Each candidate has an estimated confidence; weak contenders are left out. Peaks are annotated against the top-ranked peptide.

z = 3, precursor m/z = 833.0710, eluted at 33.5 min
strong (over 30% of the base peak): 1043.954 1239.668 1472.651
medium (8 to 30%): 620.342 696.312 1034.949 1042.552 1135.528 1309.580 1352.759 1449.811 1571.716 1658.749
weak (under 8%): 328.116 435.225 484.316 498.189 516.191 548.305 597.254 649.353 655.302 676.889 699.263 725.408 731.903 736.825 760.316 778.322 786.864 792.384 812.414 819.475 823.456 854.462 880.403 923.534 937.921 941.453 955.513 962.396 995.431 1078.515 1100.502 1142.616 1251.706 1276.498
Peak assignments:
mz,ion
435.225,y4
548.305,y5 +L
649.353,y6 +T
812.414,y7 +Y
941.453,y8 +E
1078.515,y9 +H
1135.528,y10 +G
1309.580,y11 +C[+71.0371]
655.302,y11^2
1472.651,y12 +Y
736.825,y12^2
1571.716,y13 +V
1658.749,y14 +S
880.403,y15^2 +T
937.921,y16^2 +D
995.431,y17^2 +D
1043.954,y18^2 +P
1100.502,y19^2 +L
1034.949,y18-H2O^2
328.116,internal PDD
516.191,internal PDDTS
Candidates, best first:
1. IIALPDDTSVYC[+71.0371]GHEYTLSNSK, 90%
Mods: propionamide on C12
Measured neutral mass: 2496.191 Da
Residues whose order the peaks leave open: I1-A3, S19-K22

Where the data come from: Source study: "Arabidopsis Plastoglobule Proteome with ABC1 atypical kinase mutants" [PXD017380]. In terms of species, the sample is from Arabidopsis thaliana. The sample: strain: Col-0; time: 2.5 weeks growth; medium: soil, 16 hour photoperiod. The proteins were cleaved with trypsin. Acquired on Q Exactive.